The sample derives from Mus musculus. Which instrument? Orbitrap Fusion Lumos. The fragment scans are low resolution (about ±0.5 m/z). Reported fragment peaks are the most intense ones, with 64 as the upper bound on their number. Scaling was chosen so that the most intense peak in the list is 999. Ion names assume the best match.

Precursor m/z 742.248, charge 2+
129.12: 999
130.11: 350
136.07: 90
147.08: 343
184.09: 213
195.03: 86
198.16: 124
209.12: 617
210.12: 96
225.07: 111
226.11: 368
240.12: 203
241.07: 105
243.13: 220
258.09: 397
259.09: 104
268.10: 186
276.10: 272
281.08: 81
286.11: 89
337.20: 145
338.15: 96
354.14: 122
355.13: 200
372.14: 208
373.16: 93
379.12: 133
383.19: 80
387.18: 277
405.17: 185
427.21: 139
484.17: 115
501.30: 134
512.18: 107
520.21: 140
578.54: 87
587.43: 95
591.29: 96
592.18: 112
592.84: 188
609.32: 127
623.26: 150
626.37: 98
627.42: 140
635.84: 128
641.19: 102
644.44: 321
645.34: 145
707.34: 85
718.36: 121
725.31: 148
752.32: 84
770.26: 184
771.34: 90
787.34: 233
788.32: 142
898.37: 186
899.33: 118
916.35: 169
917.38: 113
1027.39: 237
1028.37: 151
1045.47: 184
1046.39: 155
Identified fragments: [(129.12, "y1-H2O"), (147.08, "y1"), (225.07, "b2-H2O"), (226.11, "b2-NH3"), (243.13, "b2"), (258.09, "y2-H2O"), (276.10, "y2"), (354.14, "b3-H2O"), (355.13, "b3-NH3"), (372.14, "b3"), (387.18, "y3-H2O"), (405.17, "y3"), (484.17, "b4-NH3"), (501.30, "b4"), (520.21, "y4"), (718.36, "y6-H3PO4")]
Match: NKEES[Phospho]S[Phospho]EDEEK
Probability correct: 0.99
Modifications: phosphorylation on S5 and phosphorylation on S6; Molecular formula: C51H84N14O33P2; Protein match: Protein DEK (Dek, Q7TNV0); Stretches of unproven order: N1-K2, S5-E7